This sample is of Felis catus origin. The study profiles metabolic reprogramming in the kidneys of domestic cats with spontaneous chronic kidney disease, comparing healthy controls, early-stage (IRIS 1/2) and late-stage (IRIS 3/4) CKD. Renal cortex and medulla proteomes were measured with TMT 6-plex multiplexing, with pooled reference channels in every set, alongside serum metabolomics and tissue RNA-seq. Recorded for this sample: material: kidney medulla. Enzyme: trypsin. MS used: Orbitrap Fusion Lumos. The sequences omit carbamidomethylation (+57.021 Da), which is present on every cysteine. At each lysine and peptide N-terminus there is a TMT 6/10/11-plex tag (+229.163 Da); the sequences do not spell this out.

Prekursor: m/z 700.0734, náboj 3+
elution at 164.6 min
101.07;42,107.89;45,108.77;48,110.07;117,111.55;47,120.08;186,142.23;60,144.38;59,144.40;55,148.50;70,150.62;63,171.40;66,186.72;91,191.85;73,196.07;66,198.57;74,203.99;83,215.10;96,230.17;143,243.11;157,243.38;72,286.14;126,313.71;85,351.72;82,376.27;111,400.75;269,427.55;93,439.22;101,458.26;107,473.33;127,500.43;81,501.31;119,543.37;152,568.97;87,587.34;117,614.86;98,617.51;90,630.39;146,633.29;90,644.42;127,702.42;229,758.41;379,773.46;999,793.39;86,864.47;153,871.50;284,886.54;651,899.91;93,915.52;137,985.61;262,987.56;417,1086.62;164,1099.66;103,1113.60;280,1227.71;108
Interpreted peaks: 501.31 is y5; 758.41 is y7 +QE; 871.50 is y8 +L; 1113.60 is y10 +NQ; 543.37 is b3 +LSI; 644.42 is b4 +T; 773.46 is b5 +E; 886.54 is b6 +L; 985.61 is b7 +V; 1099.66 is b8 +N; 1227.71 is b9 +Q; 243.11 is int. NQ; 101.07 is Imm-Q; 230.17 is cleaved tag
Possible sequences:
1. LSITELVNQLQEIAAAR (firm, 99%)
Calculated monoisotopic mass: 2097.1997 Da | Precursor mass error: -0.6 ppm | Share of listed intensity explained: 46% | Cleavages seen: 9 of 16 | Source protein: Cyclin G associated kinase (GAK, A0ABI7VUM1)